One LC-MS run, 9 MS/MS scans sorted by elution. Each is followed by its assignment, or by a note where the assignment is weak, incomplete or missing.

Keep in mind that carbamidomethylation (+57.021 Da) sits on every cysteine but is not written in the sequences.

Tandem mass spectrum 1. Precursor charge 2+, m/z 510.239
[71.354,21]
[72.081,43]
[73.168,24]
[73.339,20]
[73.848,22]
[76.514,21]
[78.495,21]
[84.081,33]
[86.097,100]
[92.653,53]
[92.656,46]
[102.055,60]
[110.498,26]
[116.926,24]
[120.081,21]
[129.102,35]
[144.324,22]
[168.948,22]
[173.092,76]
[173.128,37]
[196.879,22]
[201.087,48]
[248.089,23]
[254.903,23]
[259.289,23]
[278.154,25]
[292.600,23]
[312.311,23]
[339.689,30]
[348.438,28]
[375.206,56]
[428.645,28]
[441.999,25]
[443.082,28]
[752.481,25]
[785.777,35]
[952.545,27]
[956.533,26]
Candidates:
#1 AELDDTPMK - 90%
Explained intensity: 35%
Bond coverage: 3 of 8
Species: Sparus aurata
Fragment annotation: Imm-K-NH3 = 84.081, Imm-L/I = 86.097, Imm-E = 102.055, y1-H2O = 129.102, a2 = 173.092, b2 = 201.087, y2 = 278.154, y3 = 375.206

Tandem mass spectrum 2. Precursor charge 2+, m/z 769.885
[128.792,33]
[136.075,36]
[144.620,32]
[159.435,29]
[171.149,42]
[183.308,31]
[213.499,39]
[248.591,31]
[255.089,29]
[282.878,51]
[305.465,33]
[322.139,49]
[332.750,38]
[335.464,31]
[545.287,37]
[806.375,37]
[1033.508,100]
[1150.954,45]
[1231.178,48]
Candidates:
#1 SAYALGGLGSGLCANK - 60%
Fragment annotation: Imm-Y = 136.075, b3 = 322.139, y8 = 806.375, y11 = 1033.508

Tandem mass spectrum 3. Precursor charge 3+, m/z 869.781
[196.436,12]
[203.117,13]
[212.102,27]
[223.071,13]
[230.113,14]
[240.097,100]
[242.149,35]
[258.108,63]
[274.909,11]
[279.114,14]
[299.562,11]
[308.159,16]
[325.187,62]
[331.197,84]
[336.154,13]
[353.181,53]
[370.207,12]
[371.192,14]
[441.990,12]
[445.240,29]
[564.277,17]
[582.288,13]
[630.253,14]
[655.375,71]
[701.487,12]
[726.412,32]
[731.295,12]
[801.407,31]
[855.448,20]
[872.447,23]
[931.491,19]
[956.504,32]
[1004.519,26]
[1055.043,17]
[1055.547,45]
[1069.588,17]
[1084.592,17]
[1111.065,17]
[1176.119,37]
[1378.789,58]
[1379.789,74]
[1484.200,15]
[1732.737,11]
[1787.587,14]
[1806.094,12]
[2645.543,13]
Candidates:
#1 EQLQTFSEEHPVLLTEAPLNPSK - 99%
Explained intensity: 68%
Bond coverage: 12 of 22
Species: Sparus aurata
Fragment annotation: int NP = 212.102, a2 = 230.113, b2-H2O = 240.097, int QL = 242.149, b2 = 258.108, int PLN = 325.187, y3 = 331.197, int TFS = 336.154, b3-H2O = 353.181, int QLQ = 370.207, b3 = 371.192, y4 = 445.240, b5-H2O = 582.288, y6 = 655.375, y7 = 726.412, y8 = 855.448, y9 = 956.504, y18²⁺ = 1004.519, y19²⁺ = 1055.043, y10 = 1069.588, y13 = 1378.789, y13 13C = 1379.789

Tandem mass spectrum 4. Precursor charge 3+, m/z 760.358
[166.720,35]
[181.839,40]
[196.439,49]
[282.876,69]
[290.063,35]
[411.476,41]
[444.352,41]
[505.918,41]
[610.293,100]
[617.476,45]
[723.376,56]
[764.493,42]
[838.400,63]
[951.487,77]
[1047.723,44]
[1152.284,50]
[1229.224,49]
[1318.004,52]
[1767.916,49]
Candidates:
#1 STPDGTEHGDFLALDLGGSSFR - 60%
Fragment annotation: y6 = 610.293, y7 = 723.376, y8 = 838.400, y9 = 951.487

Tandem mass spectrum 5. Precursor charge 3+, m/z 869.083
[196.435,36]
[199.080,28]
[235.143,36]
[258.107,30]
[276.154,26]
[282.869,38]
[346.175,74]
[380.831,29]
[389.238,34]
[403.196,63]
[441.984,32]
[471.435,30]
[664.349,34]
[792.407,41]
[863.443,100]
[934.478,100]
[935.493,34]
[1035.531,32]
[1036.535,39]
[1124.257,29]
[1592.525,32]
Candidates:
#1 LSYVALDFEQEM(+15.99)QTAAQSSTLEK - 90%
Explained intensity: 57%
Bond coverage: 7 of 22
Fragment annotation: int EQ = 258.107, y2 = 276.154, b3-H2O = 346.175, y3 = 389.238, y6 = 664.349, y7 = 792.407, y8 = 863.443, y9 = 934.478, y10 = 1035.531, y10 13C = 1036.535

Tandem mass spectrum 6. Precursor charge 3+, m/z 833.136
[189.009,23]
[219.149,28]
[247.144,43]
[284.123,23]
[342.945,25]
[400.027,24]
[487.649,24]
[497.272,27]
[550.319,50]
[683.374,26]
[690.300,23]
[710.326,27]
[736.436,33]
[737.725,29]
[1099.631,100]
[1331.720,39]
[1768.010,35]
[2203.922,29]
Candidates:
#1 LGPSTQVVLLSATMPADVLEVTKK - 60%
Fragment annotation: int PAD = 284.123, y10²⁺ = 550.319, b7 = 683.374, y10 = 1099.631, y12 = 1331.720

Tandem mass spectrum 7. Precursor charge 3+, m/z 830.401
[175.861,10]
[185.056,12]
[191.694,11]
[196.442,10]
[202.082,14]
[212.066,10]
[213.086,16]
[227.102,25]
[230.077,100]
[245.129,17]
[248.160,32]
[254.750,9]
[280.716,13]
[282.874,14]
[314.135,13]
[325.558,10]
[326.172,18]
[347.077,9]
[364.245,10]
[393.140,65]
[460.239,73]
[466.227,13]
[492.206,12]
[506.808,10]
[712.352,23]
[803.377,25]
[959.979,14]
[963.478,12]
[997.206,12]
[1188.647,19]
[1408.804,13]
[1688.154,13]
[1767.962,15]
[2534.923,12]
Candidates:
#1 DNYVPEVSALDQELIEVDPDTK - 90%
Explained intensity: 59%
Bond coverage: 6 of 21
Species: Sparus aurata
Fragment annotation: a2 = 202.082, b2-H2O = 212.066, int DP = 213.086, int PE = 227.102, b2 = 230.077, y2 = 248.160, int PDT = 314.135, int VPE = 326.172, b3 = 393.140, y4 = 460.239, b4 = 492.206, y7 = 803.377

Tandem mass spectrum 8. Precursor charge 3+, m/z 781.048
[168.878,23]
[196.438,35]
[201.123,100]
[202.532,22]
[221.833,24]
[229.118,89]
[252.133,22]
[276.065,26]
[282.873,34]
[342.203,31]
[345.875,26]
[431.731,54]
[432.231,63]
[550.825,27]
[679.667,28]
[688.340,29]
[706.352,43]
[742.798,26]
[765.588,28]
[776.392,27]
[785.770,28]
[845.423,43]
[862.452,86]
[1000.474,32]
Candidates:
#1 DLLWYACDLTLDPDTAFRR - 60%
Fragment annotation: a2 = 201.123, b2 = 229.118, int CD = 276.065, b3 = 342.203, y7²⁺ = 431.731, int PDTAFR = 688.340, y7-NH3 = 845.423, y7 = 862.452, y16²⁺ = 1000.474

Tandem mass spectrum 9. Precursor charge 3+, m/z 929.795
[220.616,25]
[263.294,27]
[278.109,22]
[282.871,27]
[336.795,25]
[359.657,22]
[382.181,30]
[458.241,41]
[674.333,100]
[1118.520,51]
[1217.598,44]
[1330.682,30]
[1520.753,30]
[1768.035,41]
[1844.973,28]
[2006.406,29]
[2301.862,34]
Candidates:
#1 SIWAFGPDTTGPNILVDDTLPSEVDK - 60%
Fragment annotation: b4 = 458.241, y6 = 674.333, y10 = 1118.520, y11 = 1217.598, y12 = 1330.682

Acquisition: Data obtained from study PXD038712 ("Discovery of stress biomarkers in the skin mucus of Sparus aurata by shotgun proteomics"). The origin of the sample is Sparus aurata. Gilthead seabream were exposed to mild and more intense levels of different stressors (overcrowding, repeated net-handling, hypoxia) in triplicate tanks, with four fish per tank sampled. Skin mucus proteomes were profiled by shotgun proteomics to find minimally invasive stress biomarkers and stress-related pathway changes. Recorded for this sample: material: skin mucus; treatment: hypoxia. Digestion of the proteins employed trypsin. The measurements were made on Q Exactive.